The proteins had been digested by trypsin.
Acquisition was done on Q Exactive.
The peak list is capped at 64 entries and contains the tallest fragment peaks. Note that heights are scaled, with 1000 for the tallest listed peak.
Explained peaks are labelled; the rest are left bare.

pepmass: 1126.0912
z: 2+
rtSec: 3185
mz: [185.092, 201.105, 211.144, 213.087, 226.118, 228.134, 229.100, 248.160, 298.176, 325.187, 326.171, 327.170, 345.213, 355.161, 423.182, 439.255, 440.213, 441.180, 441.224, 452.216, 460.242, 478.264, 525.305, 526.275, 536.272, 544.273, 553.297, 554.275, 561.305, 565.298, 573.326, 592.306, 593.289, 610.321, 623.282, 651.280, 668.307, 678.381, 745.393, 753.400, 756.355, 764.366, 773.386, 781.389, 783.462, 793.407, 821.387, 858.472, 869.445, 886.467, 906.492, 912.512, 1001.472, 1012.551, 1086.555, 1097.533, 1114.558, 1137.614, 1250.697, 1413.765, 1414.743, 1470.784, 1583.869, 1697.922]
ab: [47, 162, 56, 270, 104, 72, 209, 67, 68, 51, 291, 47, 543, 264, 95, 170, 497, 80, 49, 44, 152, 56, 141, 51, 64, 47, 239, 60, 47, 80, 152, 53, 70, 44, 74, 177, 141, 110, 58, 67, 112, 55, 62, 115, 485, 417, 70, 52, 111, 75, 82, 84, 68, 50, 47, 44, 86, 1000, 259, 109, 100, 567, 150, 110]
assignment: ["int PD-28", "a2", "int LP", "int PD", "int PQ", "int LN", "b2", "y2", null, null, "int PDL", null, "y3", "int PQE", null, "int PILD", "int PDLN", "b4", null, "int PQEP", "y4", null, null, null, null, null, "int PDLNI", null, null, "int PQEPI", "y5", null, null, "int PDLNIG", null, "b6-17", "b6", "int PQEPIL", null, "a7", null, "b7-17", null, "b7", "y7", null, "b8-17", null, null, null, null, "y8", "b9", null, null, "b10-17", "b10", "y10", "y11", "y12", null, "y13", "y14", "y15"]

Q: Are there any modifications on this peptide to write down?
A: No, nothing to report.

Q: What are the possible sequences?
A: PMPDLNIGYLPQEPILDPTK - 99%

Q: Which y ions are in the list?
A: y2, y3, y4, y5, y7, y8, y10, y11, y12, y13, y14 and y15.

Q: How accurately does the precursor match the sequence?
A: The error is +3.2 ppm, given a calculated m/z of 1126.0876.

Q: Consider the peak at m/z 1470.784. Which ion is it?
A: The signal at m/z 1470.784 is annotated y13: the last 13 residues (GYLPQEPILDPTK), charge 1+.

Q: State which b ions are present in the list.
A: b2, b4, b6, b7, b9 and b10.